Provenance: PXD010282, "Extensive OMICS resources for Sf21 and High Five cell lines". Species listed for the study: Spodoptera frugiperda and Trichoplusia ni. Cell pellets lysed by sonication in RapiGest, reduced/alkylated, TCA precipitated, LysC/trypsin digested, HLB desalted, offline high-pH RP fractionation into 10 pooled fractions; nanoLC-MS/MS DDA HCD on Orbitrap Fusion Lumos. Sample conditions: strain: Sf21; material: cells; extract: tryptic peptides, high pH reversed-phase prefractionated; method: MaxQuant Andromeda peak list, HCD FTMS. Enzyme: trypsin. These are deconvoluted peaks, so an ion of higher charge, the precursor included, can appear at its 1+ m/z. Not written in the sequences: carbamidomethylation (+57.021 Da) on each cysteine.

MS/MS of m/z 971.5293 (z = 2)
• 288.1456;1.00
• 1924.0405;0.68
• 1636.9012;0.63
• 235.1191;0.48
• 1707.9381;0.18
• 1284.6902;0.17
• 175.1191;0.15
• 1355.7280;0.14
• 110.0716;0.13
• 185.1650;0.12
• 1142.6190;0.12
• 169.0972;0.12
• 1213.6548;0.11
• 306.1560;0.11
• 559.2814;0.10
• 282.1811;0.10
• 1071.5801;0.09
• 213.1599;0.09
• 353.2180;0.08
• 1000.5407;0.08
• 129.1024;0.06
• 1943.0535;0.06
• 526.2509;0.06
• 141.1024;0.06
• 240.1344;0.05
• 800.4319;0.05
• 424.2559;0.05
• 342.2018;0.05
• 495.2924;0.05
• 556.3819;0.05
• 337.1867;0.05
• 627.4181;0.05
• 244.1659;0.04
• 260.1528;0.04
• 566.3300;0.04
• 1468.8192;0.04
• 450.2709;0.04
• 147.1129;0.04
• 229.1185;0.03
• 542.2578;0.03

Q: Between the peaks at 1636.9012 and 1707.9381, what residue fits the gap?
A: The two peaks differ by 71.0369; this matches alanine (A), residue mass 71.0371.

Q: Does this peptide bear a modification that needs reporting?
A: No, none.

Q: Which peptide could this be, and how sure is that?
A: HPAPALAAAAATVLQPATDR, secure

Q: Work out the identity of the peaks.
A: b3-H2O (288.1456), y17 (1636.9012), b2 (235.1191), y18 (1707.9381), y13 (1284.6902), y1 (175.1191), y14 (1355.7280), immonium H (110.0716), internal-VL-CO (185.1650), internal-PA (169.0972), y12 (1213.6548), b3 (306.1560), y5 (559.2814), internal-PAL (282.1811), y10 (1071.5801), internal-VL (213.1599), internal-APAL (353.2180), y9 (1000.5407), internal-PA-CO (141.1024), internal-APA (240.1344), internal-PALAA (424.2559), internal-PALAAA (495.2924), internal-PAPA (337.1867), y15 (1468.8192), internal-PAPAL (450.2709), y5-NH3 (542.2578)

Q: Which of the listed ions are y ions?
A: y1, y5, y9, y10, y12, y13, y14, y15, y17 and y18.

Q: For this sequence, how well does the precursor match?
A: The m/z calculates to 971.5289, so the error is +0.4 ppm.

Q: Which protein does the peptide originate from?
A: Nucleolar complex protein 4 homolog (LOC118262295, A0A2H1WWW0, Spodoptera frugiperda), residues 441 to 460.

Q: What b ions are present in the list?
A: b2 and b3.